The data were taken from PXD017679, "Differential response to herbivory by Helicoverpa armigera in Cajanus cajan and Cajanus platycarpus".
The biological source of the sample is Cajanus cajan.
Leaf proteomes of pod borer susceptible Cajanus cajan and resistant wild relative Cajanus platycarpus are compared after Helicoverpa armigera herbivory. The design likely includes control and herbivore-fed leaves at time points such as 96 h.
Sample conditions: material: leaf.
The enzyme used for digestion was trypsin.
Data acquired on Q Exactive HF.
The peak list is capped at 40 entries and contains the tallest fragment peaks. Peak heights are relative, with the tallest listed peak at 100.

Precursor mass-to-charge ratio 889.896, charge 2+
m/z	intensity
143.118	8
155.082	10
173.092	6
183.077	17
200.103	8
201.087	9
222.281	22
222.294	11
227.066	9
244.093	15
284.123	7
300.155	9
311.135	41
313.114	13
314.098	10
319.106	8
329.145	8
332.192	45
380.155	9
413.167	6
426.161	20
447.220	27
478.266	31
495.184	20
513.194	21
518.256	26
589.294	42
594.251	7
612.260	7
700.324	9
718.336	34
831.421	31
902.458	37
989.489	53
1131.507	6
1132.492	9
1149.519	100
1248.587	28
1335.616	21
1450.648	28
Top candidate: EAQDSVC(cam)SALEAADGGAK
Match confidence: 99%
Chemical formula: C70H115N21O31S
Share of listed intensity explained: 79%
Measured neutral mass: 1777.777 Da
What each peak is:
ion	m/z
y4	332.192
y5	447.220
y6	518.256
y7	589.294
y8	718.336
y9	831.421
y10	902.458
y11	989.489
y12	1149.519
y13	1248.587
y14	1335.616
y15	1450.648
b2	201.087
b3	329.145
y8-18	700.324
y12-18	1131.507
y12-17	1132.492
b2-18	183.077
b3-18	311.135
b4-18	426.161
b5-18	513.194
b6-18	612.260
a2	173.092
int AQ	200.103
int QD	244.093
int C(cam)SA	319.106